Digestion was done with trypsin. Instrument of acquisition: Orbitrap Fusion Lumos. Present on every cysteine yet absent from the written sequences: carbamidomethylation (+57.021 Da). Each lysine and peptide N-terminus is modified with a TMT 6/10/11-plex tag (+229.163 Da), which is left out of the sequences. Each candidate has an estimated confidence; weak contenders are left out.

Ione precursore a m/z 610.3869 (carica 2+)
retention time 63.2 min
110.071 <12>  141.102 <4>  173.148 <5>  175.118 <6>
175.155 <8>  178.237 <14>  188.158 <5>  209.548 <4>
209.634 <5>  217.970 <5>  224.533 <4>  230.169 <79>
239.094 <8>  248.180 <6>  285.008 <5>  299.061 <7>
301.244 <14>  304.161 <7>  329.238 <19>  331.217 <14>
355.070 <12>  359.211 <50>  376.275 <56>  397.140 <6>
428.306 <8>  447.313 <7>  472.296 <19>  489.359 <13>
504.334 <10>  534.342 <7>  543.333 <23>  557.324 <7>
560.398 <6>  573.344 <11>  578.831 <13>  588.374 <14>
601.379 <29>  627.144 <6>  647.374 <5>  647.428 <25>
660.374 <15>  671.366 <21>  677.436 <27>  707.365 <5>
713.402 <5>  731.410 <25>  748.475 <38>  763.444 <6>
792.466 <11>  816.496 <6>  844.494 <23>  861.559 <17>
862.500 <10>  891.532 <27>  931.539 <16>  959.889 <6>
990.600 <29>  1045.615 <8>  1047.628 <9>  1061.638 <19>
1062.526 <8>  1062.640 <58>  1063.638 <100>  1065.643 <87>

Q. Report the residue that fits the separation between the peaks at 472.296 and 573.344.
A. Spacing 101.048 -> threonine (T), residue mass 101.048.

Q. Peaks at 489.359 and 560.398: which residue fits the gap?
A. Measured gap 71.039 versus residue mass 71.037: a match to alanine (A).

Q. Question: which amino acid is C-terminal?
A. The residue is lysine (K).

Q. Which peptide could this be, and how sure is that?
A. ELTSALK (very high, 99%)

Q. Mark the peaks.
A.
* 230.169 = whole tag
* 331.217 = a1+
* 359.211 = b1+
* 376.275 = y1+
* 472.296 = b2+
* 489.359 = y2+
* 560.398 = y3+
* 573.344 = b3+
* 601.379 = precursor-H2O++
* 647.428 = y4+
* 660.374 = b4+
* 713.402 = b5-H2O+
* 731.410 = b5+
* 748.475 = y5+
* 816.496 = a6+
* 844.494 = b6+
* 861.559 = y6+

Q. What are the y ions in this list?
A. y1, y2, y3, y4, y5 and y6.

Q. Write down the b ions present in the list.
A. b1, b2, b3, b4, b5 and b6.

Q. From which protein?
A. Annexin (ANXA2, A0ABI8A2I2), residues 110 to 116.